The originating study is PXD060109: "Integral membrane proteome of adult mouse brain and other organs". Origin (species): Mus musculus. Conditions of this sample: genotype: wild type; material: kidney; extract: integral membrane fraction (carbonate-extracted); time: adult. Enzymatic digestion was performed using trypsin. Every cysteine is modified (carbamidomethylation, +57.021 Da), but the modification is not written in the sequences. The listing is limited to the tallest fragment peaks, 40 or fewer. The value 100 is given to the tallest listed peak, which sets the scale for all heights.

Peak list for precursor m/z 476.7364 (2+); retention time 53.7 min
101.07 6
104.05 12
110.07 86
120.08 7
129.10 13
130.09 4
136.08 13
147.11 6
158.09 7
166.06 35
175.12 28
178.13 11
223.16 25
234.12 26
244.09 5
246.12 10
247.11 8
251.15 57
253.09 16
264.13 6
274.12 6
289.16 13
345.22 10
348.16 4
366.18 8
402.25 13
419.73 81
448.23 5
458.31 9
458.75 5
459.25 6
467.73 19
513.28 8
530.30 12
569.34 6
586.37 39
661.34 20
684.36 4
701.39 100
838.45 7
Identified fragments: 175.12 y1, 289.16 y3, 402.25 y4, 530.30 y5, 661.34 y6, 158.09 y1-17, 513.28 y5-17, 274.12 b2-18, 101.07 a1, 264.13 a2, 467.73 precursor-18^2, 104.05 imm(M), 136.08 imm(Y)
Candidate: QYMQLGGR (0.99)
PTMs: none
Theoretical neutral mass: 951.4596 Da
Error: -1.5 ppm
Explained intensity: 22%
Organism: Mus musculus